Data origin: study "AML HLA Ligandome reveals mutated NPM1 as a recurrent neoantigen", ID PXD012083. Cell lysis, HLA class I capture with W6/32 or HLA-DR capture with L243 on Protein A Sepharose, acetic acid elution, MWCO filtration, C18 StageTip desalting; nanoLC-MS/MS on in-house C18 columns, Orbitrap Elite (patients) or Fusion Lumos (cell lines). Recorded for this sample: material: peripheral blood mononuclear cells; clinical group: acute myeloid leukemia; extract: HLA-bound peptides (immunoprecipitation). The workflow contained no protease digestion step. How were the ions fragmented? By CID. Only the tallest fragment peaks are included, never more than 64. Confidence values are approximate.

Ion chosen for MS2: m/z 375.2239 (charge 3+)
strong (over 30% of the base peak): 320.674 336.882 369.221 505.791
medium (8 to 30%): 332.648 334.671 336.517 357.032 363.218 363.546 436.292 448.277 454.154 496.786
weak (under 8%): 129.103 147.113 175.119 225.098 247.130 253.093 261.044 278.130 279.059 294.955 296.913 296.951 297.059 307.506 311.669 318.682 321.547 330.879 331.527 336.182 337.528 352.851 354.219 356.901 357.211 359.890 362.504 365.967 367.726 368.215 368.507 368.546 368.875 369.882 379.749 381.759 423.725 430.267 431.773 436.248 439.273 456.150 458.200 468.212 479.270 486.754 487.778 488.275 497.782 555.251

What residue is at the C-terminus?
Leucine or isoleucine [L/I].

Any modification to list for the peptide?
Modifications to report: none.

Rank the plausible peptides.
1. DHLKRVKDL, 90%

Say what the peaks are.
225.10 (a2+); 247.13 (y2+); 253.09 (b2+); 336.88 (y8+++); 357.21 (y3-H2O+); 369.22 (precursor-H2O+++); 379.75 (y6++); 430.27 (b7-H2O++); 436.29 (y7++); 439.27 (b7++); 487.78 (b8-H2O++); 488.28 (b8-NH3++); 496.79 (b8++)